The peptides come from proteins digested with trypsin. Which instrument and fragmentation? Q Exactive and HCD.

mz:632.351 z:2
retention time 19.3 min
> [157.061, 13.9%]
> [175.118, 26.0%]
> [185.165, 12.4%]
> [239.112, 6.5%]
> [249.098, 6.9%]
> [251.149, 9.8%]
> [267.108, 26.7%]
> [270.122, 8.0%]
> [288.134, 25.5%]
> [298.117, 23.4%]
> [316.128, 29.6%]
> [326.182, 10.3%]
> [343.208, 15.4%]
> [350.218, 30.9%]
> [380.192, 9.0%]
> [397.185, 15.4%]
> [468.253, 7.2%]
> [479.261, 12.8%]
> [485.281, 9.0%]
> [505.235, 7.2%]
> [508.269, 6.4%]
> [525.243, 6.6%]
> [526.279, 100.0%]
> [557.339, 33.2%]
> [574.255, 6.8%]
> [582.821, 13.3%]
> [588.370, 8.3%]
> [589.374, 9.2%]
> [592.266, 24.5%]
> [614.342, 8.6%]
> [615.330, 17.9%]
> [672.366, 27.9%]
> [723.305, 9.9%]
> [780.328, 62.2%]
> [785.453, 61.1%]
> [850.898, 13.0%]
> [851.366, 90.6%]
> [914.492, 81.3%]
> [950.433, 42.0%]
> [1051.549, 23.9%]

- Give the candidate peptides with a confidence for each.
  VLHELDTLPAR
Chance of being right: 90%
Alternative assignments: -

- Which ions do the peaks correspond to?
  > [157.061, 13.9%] n/a
> [175.118, 26.0%] y1
> [185.165, 12.4%] a2
> [239.112, 6.5%] int HE-CO
> [249.098, 6.9%] int HE-H2O
> [251.149, 9.8%] int LH
> [267.108, 26.7%] int HE
> [270.122, 8.0%] n/a
> [288.134, 25.5%] n/a
> [298.117, 23.4%] n/a
> [316.128, 29.6%] n/a
> [326.182, 10.3%] y3-NH3
> [343.208, 15.4%] y3
> [350.218, 30.9%] b3
> [380.192, 9.0%] int LHE
> [397.185, 15.4%] n/a
> [468.253, 7.2%] n/a
> [479.261, 12.8%] b4
> [485.281, 9.0%] n/a
> [505.235, 7.2%] n/a
> [508.269, 6.4%] n/a
> [525.243, 6.6%] n/a
> [526.279, 100.0%] y9 2+
> [557.339, 33.2%] y5
> [574.255, 6.8%] n/a
> [582.821, 13.3%] y10 2+
> [588.370, 8.3%] n/a
> [589.374, 9.2%] n/a
> [592.266, 24.5%] n/a
> [614.342, 8.6%] n/a
> [615.330, 17.9%] n/a
> [672.366, 27.9%] y6
> [723.305, 9.9%] n/a
> [780.328, 62.2%] n/a
> [785.453, 61.1%] y7
> [850.898, 13.0%] n/a
> [851.366, 90.6%] n/a
> [914.492, 81.3%] y8
> [950.433, 42.0%] n/a
> [1051.549, 23.9%] y9

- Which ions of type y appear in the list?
  y1, y3, y5, y6, y7, y8, y9 and y10.

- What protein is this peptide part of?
  Glutamate decarboxylase (LOC104229813, A0A1U7X1S0, Nicotiana sylvestris), residues 440 to 450; number of other genes with the same peptide: 6.

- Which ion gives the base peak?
  m/z 526.279 is assigned as y9 2+, that is, the last 9 residues (HELDTLPAR), charge 2+.

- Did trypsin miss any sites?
  Zero.